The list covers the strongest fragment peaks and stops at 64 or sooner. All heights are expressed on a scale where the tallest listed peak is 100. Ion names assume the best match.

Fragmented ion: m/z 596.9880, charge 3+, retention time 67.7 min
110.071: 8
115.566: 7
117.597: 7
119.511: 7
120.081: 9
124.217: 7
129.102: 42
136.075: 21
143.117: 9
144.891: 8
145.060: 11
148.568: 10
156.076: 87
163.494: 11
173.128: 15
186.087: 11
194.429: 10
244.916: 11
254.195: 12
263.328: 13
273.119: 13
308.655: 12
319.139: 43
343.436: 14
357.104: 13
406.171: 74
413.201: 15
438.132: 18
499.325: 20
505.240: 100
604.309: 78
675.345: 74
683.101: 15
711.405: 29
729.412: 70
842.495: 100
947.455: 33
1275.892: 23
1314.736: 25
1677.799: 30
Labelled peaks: H immonium (110.071); Y immonium (136.075); SG internal (145.060); y1+ (156.076); GQ internal (186.087); SGQ internal (273.119); y2+ (319.139); y3+ (406.171); b5+ (499.325); y4+ (505.240); y5+ (604.309); y6+ (675.345); b7-H2O+ (711.405); b7+ (729.412); b8+ (842.495); y9+ (947.455)
Rank 1: KAVTVETLSGQAVVSYH
Confidence: near certain
Precursor mass error: +0.2 ppm | Bonds covered: 9 of 16 | Protein match: Low-density lipoprotein receptor-related protein 10 (LRP10, Q7Z4F1) | Protein's organism: Homo sapiens | Residues whose order the peaks leave open: K1-V5, E6-T7, S9-Q11

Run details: organism=Homo sapiens. Experimental condition: strain: CD4.221 HLA-C*03:03 transfectant; material: B cell line cells; treatment: HIV-1 NL4-3 infection; extract: HLA class I-bound peptides (W6/32 immunoprecipitation). No enzymatic digestion preceded the measurement of these peptides. Mass spectrometer used: Orbitrap Fusion Lumos.